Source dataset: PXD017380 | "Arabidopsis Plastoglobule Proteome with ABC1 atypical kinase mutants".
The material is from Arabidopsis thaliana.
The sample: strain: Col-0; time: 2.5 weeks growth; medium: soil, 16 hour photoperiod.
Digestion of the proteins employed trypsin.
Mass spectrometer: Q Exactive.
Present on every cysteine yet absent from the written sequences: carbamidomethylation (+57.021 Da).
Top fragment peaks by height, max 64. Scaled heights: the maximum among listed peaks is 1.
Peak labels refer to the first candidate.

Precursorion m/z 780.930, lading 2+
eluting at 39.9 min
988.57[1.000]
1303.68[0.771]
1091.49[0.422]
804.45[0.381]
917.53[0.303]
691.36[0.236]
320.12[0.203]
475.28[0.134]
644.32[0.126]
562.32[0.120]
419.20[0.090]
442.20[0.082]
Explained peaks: 562.32 y5; 691.36 y6 +Q(+0.98); 804.45 y7 +L; 917.53 y8 +L; 988.57 y9 +A; 442.20 b5-H2O
Possible identities:
  SAVDSIALLQ(+0.98)SNLTK	medium, 80%
  SAVDSIALLQSN(+0.98)LTK	very low, 10%